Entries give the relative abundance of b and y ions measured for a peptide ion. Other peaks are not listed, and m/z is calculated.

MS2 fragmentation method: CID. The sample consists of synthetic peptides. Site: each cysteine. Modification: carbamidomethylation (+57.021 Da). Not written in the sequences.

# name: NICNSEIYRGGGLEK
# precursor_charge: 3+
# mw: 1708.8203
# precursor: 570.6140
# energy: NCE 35
# Ion m/z | norm. int. | ion
228.134 | 0.04 | b2
388.165 | 0.01 | b3
440.238 | 0.01 | y8²⁺
561.301 | 0.05 | y10²⁺
604.817 | 0.02 | y11²⁺
661.839 | 0.08 | y12²⁺
741.854 | 1.00 | y13²⁺

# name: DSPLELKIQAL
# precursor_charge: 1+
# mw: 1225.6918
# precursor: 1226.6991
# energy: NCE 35
# Ion m/z | norm. int. | ion
413.203 | 0.02 | b4
542.246 | 0.12 | b5
572.377 | 0.11 | y5
655.330 | 0.33 | b6
685.461 | 0.11 | y6
783.425 | 0.13 | b7
814.503 | 0.04 | y7
896.509 | 1.00 | b8
1024.567 | 0.80 | b9
1095.604 | 0.82 | b10
1111.672 | 0.56 | y10

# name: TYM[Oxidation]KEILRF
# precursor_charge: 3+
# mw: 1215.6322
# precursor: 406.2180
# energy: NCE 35
# Ion m/z | norm. int. | ion
166.086 | 0.08 | y1
218.139 | 0.02 | y3²⁺
265.118 | 0.11 | b2
270.628 | 0.02 | b4²⁺
274.681 | 0.03 | y4²⁺
322.187 | 0.03 | y2
335.149 | 0.09 | b5²⁺
339.203 | 0.01 | y5²⁺
391.691 | 0.08 | b6²⁺
435.271 | 0.31 | y3
476.768 | 1.00 | y7²⁺
526.284 | 0.20 | b8²⁺
540.249 | 0.01 | b4
548.355 | 0.09 | y4
558.299 | 0.39 | y8²⁺
669.291 | 0.04 | b5
677.398 | 0.04 | y5

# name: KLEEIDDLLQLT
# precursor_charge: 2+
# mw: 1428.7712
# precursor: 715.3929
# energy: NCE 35
# Ion m/z | norm. int. | ion
233.150 | 0.07 | y2
242.186 | 0.04 | b2
361.208 | 0.09 | y3
371.229 | 0.03 | b3
474.292 | 0.04 | y4
478.750 | 0.01 | b8²⁺
500.271 | 0.05 | b4
535.292 | 0.08 | b9²⁺
587.376 | 0.02 | y5
599.322 | 0.49 | b10²⁺
613.356 | 0.20 | b5
655.864 | 1.00 | b11²⁺
702.403 | 0.02 | y6
728.383 | 0.05 | b6
817.430 | 0.05 | y7
843.409 | 0.04 | b7
930.514 | 0.02 | y8
956.494 | 0.15 | b8
1059.557 | 0.02 | y9
1069.578 | 0.29 | b9
1197.636 | 0.48 | b10

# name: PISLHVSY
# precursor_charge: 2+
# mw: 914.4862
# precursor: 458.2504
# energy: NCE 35
# Ion m/z | norm. int. | ion
182.081 | 0.22 | y1
211.144 | 0.18 | b2
269.113 | 0.34 | y2
274.663 | 0.12 | b5²⁺
298.176 | 0.03 | b3
324.197 | 0.27 | b6²⁺
353.182 | 0.07 | y6²⁺
368.182 | 1.00 | y3
409.724 | 0.03 | y7²⁺
411.260 | 0.03 | b4
505.241 | 0.05 | y4
548.319 | 0.24 | b5
618.325 | 0.03 | y5
647.388 | 0.39 | b6
705.357 | 0.65 | y6
734.420 | 0.16 | b7
818.441 | 0.06 | y7

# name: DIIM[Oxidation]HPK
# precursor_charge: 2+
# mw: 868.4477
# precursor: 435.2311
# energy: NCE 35
# Ion m/z | norm. int. | ion
147.113 | 0.01 | y1
229.118 | 0.25 | b2
244.166 | 0.23 | y2
321.176 | 0.31 | y5²⁺
342.202 | 0.05 | b3
377.718 | 0.18 | y6²⁺
381.224 | 0.08 | y3
489.238 | 0.05 | b4
528.260 | 0.31 | y4
626.297 | 0.24 | b5
641.344 | 1.00 | y5
723.349 | 0.01 | b6